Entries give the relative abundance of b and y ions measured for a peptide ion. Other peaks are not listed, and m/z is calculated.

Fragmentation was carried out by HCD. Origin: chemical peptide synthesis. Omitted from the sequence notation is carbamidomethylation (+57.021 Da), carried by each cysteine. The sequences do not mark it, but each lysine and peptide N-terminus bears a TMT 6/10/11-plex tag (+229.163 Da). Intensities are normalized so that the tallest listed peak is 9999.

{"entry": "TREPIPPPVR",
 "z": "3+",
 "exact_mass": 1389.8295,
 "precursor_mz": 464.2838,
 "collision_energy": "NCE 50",
 "peaks": [[826.4984,300,"b5"],[775.4825,500,"y7"],[713.4144,600,"b4"],[616.3616,400,"b3"],[565.3456,3798,"y5"],[510.8056,100,"b7 2+"],[487.3190,800,"b2"],[468.2929,5400,"y4"],[462.2792,600,"b6 2+"],[413.7528,5497,"b5 2+"],[371.2401,3300,"y3"],[357.2108,4499,"b4 2+"],[331.2179,2400,"b1"],[308.6844,2500,"b3 2+"],[283.1765,100,"y5 2+"],[274.1874,600,"y2"],[244.1631,4599,"b2 2+"],[234.6501,600,"y4 2+"],[186.1237,100,"y3 2+"],[175.1190,9999,"y1"]]}

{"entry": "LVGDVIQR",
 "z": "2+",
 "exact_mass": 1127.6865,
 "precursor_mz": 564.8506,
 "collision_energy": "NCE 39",
 "peaks": [[954.5822,800,"b7"],[826.5236,1800,"b6"],[786.4468,2300,"y7"],[713.4395,5297,"b5"],[687.3784,1500,"y6"],[630.3569,300,"y5"],[614.3711,9999,"b4"],[515.3300,7797,"y4"],[499.3441,500,"b3"],[442.3227,1600,"b2"],[416.2616,500,"y3"],[343.2543,4199,"b1"],[303.1775,900,"y2"],[175.1190,6298,"y1"]]}

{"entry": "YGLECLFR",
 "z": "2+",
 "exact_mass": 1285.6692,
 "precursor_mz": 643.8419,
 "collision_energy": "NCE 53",
 "peaks": [[894.4502,100,"y7"],[852.4123,300,"b5"],[724.3447,100,"y5"],[692.3817,2400,"b4"],[595.3021,400,"y4"],[563.3391,3401,"b3"],[450.2550,5600,"b2"],[435.2714,300,"y3"],[393.2336,2199,"b1"],[322.1874,900,"y2"],[175.1190,9999,"y1"]]}

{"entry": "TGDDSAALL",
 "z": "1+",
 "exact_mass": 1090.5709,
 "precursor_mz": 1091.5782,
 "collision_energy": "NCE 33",
 "peaks": [[960.4836,5400,"b8"],[847.3995,9999,"b7"],[776.3624,6201,"b6"],[705.3253,3200,"b5"],[618.2932,9901,"b4"],[503.2663,6000,"b3"],[388.2393,800,"b2"],[331.2179,1700,"b1"]]}

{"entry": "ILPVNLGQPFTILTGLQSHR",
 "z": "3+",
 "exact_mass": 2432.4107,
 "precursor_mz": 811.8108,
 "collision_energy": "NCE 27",
 "peaks": [[1369.7587,3713,"y12"],[1272.7059,286,"y11"],[1125.6375,1714,"y10"],[1064.6665,9140,"b8"],[1024.5898,1714,"y9"],[936.6080,1999,"b7"],[911.5057,3427,"y8"],[879.5865,1142,"b6"],[798.4217,3713,"y7"],[777.9230,571,"y14 2+"],[766.5024,4855,"b5"],[749.4122,571,"y13 2+"],[697.3740,3427,"y6"],[685.3830,9999,"y12 2+"],[652.4595,1714,"b4"],[640.3525,571,"y5"],[636.8566,286,"y11 2+"],[563.3224,857,"y10 2+"],[527.2685,857,"y4"],[512.7985,286,"y9 2+"],[456.3383,1714,"b2"],[456.2565,571,"y8 2+"],[399.7145,286,"y7 2+"],[399.2099,857,"y3"],[312.1779,571,"y2"],[175.1190,571,"y1"]]}

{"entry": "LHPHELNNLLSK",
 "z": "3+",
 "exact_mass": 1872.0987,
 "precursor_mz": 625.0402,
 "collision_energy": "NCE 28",
 "peaks": [[1159.6884,508,"y8"],[1030.6458,1186,"y7"],[917.5618,1526,"y6"],[843.4675,339,"b5"],[803.5188,1356,"y5"],[714.4249,678,"b4"],[705.9064,2373,"b10 2+"],[697.4037,2203,"y10 2+"],[689.4759,2203,"y4"],[649.3644,9828,"b9 2+"],[648.8773,847,"y9 2+"],[592.8223,9999,"b8 2+"],[576.3918,9491,"y3"],[535.8008,3899,"b7 2+"],[480.3132,4238,"b2"],[478.7794,4238,"b6 2+"],[463.3078,8476,"y2"],[422.2374,5761,"b5 2+"],[376.2757,1864,"y1"],[357.7161,1356,"b4 2+"],[343.2543,1186,"b1"]]}

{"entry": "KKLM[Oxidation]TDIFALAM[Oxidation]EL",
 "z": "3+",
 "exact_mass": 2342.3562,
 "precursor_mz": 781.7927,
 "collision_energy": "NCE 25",
 "peaks": [[1106.6381,600,"b13 2+"],[1042.1168,4099,"b12 2+"],[968.5991,9999,"b11 2+"],[933.0805,9101,"b10 2+"],[876.5385,7699,"b9 2+"],[841.0199,2500,"b8 2+"],[767.4857,1000,"b7 2+"],[710.9437,1600,"b6 2+"],[663.3382,300,"y6"],[592.3011,500,"y5"],[479.2170,1300,"y4"],[408.1799,3501,"y3"],[261.1445,1400,"y2"],[132.1019,200,"y1"]]}

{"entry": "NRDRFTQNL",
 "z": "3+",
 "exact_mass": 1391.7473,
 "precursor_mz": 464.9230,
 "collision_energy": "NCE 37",
 "peaks": [[893.4476,510,"y7"],[778.4206,1938,"y6"],[631.3336,3877,"b8 2+"],[622.3195,510,"y5"],[615.3412,1837,"b3"],[574.3121,5410,"b7 2+"],[510.2828,7958,"b6 2+"],[500.3142,510,"b2"],[459.7590,510,"b5 2+"],[386.2248,1428,"b4 2+"],[344.2131,918,"b1"],[308.1742,9999,"b3 2+"],[250.6608,2142,"b2 2+"],[246.1448,918,"y2"],[132.1019,3571,"y1"]]}

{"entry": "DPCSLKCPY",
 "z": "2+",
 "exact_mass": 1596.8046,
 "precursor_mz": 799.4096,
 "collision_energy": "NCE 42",
 "peaks": [[1253.6219,1500,"y8"],[1156.5692,500,"y7"],[996.5386,600,"y6"],[909.5065,500,"y5"],[802.3967,1600,"b5"],[796.4225,1500,"y4"],[689.3126,2800,"b4"],[660.3463,300,"b7 2+"],[602.2806,1200,"b3"],[580.3309,700,"b6 2+"],[442.2499,400,"b2"],[439.1646,500,"y3"],[345.1971,9999,"b1"],[279.1339,1400,"y2"]]}

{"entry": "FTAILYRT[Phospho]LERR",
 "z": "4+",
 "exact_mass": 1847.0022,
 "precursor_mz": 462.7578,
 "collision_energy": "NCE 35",
 "peaks": [[775.4915,200,"b5"],[662.4075,3000,"b4"],[593.8082,500,"y8 2+"],[549.3234,9999,"b3"],[478.2863,4099,"b2"],[377.2386,4799,"b1"],[331.2201,700,"y2"],[287.1770,1000,"y4 2+"],[230.6350,600,"y3 2+"],[175.1190,3200,"y1"],[166.1137,1800,"y2 2+"]]}